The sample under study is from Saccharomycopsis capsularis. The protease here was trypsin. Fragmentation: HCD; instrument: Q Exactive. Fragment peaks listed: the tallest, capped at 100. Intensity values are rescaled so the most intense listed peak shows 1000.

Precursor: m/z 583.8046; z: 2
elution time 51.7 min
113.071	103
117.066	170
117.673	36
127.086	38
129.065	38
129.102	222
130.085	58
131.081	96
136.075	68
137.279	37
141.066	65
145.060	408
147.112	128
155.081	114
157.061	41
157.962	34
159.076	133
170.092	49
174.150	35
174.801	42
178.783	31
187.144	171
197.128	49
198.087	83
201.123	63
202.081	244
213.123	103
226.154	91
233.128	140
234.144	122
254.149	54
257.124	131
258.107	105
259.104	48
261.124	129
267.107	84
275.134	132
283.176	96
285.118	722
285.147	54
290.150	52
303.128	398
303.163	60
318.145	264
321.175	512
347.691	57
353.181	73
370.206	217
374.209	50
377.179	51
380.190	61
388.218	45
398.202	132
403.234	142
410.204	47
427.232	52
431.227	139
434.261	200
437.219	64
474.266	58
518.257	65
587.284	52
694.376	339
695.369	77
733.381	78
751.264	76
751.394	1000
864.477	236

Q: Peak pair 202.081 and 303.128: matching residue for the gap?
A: A difference of 101.047 is observed; it matches threonine (T), residue mass 101.048.

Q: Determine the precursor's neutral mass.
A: (m/z − 1.00728) × 2 = 1165.595 Da.

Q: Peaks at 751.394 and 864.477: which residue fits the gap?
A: The observed gap, 113.083, agrees with the residue mass of leucine or isoleucine (L/I), 113.084.

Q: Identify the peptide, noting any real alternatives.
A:
  SGGTIGPYISSK, probability 99%

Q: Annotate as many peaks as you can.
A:
- 147.112: y1 +K
- 234.144: y2 +S
- 321.175: y3 +S
- 434.261: y4 +I
- 694.376: y6 +PY
- 347.691: y6++
- 751.394: y7 +G
- 864.477: y8 +I
- 145.060: b2 +SG
- 202.081: b3 +G
- 303.128: b4 +T
- 129.102: y1-H2O
- 130.085: y1-NH3
- 303.163: y3-H2O
- 733.381: y7-H2O
- 474.266: y9-H2O++
- 285.118: b4-H2O
- 398.202: b5-H2O
- 117.066: a2
- 275.134: a4
- 127.086: int GP-CO
- 131.081: int GT-CO
- 141.066: int GT-H2O
- 155.081: int GP
- 159.076: int GT
- 201.123: int IS
- 233.128: int PY-CO
- 261.124: int PY
- 318.145: int GPY
- 374.209: int PYI
- 431.227: int IGPY
- 136.075: Imm-Y

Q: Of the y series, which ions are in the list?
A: y1, y2, y3, y4, y6, y7 and y8.

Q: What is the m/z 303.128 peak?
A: mz=303.128; ion=b4; description=the first 4 residues (SGGT), charge 1+

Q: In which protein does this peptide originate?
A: Metalloaminopeptidase (DASC09_004110, A0AAV5QEL0, Saccharomycopsis crataegensis), residues 496 to 507.

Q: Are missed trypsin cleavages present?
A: None.